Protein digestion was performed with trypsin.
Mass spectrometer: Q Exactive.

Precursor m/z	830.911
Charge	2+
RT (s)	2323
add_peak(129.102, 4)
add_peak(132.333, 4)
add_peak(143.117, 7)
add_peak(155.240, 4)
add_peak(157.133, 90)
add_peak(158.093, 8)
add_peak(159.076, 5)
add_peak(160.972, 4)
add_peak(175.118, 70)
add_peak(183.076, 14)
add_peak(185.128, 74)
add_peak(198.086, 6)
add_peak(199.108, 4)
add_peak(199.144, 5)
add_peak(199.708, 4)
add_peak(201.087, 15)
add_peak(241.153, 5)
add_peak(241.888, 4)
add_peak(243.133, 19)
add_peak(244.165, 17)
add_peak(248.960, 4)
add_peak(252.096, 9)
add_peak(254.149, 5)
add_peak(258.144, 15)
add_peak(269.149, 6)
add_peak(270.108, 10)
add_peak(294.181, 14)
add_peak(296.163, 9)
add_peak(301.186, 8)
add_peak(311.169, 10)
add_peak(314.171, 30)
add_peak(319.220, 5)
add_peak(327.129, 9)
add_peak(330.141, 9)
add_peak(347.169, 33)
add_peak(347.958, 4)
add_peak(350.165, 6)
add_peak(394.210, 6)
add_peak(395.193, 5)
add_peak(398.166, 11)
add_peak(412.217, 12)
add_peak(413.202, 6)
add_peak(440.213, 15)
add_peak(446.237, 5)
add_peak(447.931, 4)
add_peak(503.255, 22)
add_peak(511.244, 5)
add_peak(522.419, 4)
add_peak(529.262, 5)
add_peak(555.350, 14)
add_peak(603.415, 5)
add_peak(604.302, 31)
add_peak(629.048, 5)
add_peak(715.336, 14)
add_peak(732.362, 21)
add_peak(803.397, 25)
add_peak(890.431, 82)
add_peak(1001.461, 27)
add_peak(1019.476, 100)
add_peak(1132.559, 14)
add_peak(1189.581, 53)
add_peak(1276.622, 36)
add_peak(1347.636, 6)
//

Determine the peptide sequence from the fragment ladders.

The precursor sits at m/z 830.911 with charge 2+, so the neutral mass is 1659.807 Da.

y-ion ladder, read starting at the C-terminus, from H2O plus a proton (19.018):
y1 175.118: +156.100 = R
y3 347.169: +172.051 = perhaps D + G (order unknown)
y4 446.237: +99.068 = V
y5 503.255: +57.018 = G
y6 604.302: +101.047 = T
y7 732.362: +128.060 = Q
y8 803.397: +71.035 = A
y9 890.431: +87.034 = S
y10 1019.476: +129.045 = E
y11 1132.559: +113.083 = L/I
y12 1189.581: +57.022 = G
y13 1276.622: +87.041 = S
The last y ion falls 384.19 short of MH+, which corresponds to residues left unassigned

b ladder from the N-terminus, baseline proton = 1.007:
b2 185.128: +184.121 = perhaps A + L/I (order unknown)
b3 314.171: +129.043 = E
b ion 529.262: +215.091 = perhaps N + T, or Q + S (order unknown)

Joining the ladders at b 314.171 and y 1276.622: 71.03 = A

From these steps alone: {184.121}EASGLESAQTGV{172.051}R. I and L are not distinguished.

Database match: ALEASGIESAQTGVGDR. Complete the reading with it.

Gap 184.121 -> AL (184.121)
Gap 172.051 -> GD (172.048)
The peptide's calculated mass is 1659.806 Da.

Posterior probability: 0.99
Identified fragments:
157.133,a2
158.093,y1-17
159.076,int AS
175.118,y1
183.076,int EA-18
185.128,b2
201.087,int EA
243.133,int LE
258.144,int SGI
296.163,b3-18
314.171,b3
330.141,y3-17
347.169,y3
446.237,y4
503.255,y5
511.244,b6-18
529.262,b6
604.302,y6
715.336,y7-17
732.362,y7
803.397,y8
890.431,y9
1001.461,y10-18
1019.476,y10
1132.559,y11
1189.581,y12
1276.622,y13
1347.636,y14